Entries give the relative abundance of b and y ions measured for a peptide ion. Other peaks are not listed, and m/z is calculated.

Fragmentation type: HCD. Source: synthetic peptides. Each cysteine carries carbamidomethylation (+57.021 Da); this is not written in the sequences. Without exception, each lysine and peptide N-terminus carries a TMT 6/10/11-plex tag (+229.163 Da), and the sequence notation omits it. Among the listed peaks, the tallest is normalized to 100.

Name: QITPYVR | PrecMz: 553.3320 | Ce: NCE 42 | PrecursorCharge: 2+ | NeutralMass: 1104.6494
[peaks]
175.119   80 y1
274.187   9 y2
358.229   100 b1
437.251   3 y3
471.313   57 b2
534.303   23 y4
572.361   62 b3
635.351   6 y5
669.413   2 b4
748.435   8 y6
832.477   8 b5

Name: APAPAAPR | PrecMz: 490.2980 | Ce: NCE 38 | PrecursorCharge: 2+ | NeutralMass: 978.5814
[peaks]
175.119   32 y1
256.153   6 y5^2
272.172   19 y2
301.207   77 b1
343.209   7 y3
469.297   26 b3
511.299   20 y5
582.336   7 y6
637.387   34 b5
679.389   100 y7
708.424   35 b6

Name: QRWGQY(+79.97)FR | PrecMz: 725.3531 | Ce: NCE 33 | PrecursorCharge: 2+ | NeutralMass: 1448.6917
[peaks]
175.119   100 y1
322.187   15 y2
358.229   28 b1
379.219   3 b4^2
443.248   7 b5^2
514.330   58 b2
546.742   15 y7^2
564.763   16 b6^2
565.217   13 y3
638.297   33 b7^2
693.276   4 y4
700.409   27 b3
750.297   62 y5
757.431   8 b4
885.489   9 b5
936.376   47 y6
1092.478   7 y7
1275.587   16 b7

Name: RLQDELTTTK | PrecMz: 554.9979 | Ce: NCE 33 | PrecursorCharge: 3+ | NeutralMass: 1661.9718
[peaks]
193.639   3 b1^2
250.181   2 b2^2
289.689   3 y3^2
314.211   5 b3^2
340.213   3 y4^2
371.724   100 b4^2
376.276   30 y1
386.271   3 b1
436.245   56 b5^2
477.323   50 y2
492.787   30 b6^2
499.355   2 b2
543.311   36 b7^2
578.371   57 y3
593.835   10 b8^2
644.359   2 b9^2
679.419   44 y4
742.441   5 b4
792.503   14 y5
871.484   6 b5
921.545   15 y6
984.568   5 b6
1036.572   1 y7
1085.615   2 b7

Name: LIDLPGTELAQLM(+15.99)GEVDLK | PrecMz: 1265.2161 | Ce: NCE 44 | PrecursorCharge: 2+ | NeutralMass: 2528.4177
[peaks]
343.254   40 b1
376.276   18 y1
456.338   15 b2
489.360   27 y2
571.365   100 b3
604.387   8 y3
684.449   15 b4
703.455   4 y4
781.502   1 b5
838.524   2 b6
889.519   5 y6
939.571   2 b7
1068.614   4 b8
1181.698   2 b9
1252.735   1 b10

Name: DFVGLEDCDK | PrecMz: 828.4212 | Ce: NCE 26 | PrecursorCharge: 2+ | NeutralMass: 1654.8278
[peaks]
345.197   40 b1
376.276   100 y1
491.303   7 y2
492.266   37 b2
591.334   45 b3
648.355   17 b4
651.333   58 y3
761.440   24 b5
766.360   27 y4
890.482   17 b6
895.403   22 y5
1005.509   48 b7
1008.487   11 y6
1065.508   60 y7
1164.577   21 y8
1165.540   8 b8
1280.567   71 b9
1311.645   34 y9

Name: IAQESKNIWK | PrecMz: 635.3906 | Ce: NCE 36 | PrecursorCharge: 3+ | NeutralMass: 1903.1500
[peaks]
343.254   74 b1
376.276   83 y1
414.291   33 b2
542.350   21 b3
558.345   27 b6^2
562.355   79 y2
573.874   13 y5^2
615.366   66 b7^2
617.390   55 y6^2
671.393   32 b4
671.908   47 b8^2
675.439   20 y3
681.911   20 y7^2
745.940   29 y8^2
758.425   7 b5
764.948   20 b9^2
781.459   100 y9^2
789.482   22 y4
1146.740   1 y5
1229.725   3 b7
1233.772   2 y6
1342.809   3 b8
1362.815   2 y7

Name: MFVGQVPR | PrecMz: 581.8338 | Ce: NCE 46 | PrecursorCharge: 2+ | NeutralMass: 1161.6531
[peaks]
175.119   54 y1
272.172   60 y2
361.211   81 b1
371.240   8 y3
499.299   4 y4
508.279   100 b2
556.320   16 y5
607.348   53 b3
655.389   11 y6
664.369   67 b4
792.428   41 b5
802.457   16 y7

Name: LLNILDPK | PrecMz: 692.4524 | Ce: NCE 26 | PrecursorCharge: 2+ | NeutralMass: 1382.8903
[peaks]
343.254   5 b1
456.338   5 b2
473.328   100 y2
570.381   3 b3
588.355   4 y3
683.465   7 b4
701.440   4 y4
796.549   5 b5
814.524   2 y5
911.576   77 b6
928.567   3 y6
1041.651   3 y7

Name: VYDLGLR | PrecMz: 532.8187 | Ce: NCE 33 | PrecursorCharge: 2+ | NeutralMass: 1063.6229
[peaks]
175.119   34 y1
288.203   1 y2
329.239   13 b1
345.224   2 y3
458.309   100 y4
492.302   4 b2
573.336   2 y5
607.329   77 b3
720.413   5 b4
736.399   7 y6
777.434   18 b5
890.518   6 b6

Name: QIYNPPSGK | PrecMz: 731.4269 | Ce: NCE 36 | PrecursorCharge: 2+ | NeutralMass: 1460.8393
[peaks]
309.195   2 y4^2
357.721   5 y5^2
358.229   47 b1
376.276   5 y1
433.297   6 y2
471.313   30 b2
520.329   4 y3
617.382   24 y4
634.376   26 b3
714.435   100 y5
748.419   56 b4
828.478   18 y6
845.472   3 b5
991.541   16 y7
1104.625   10 y8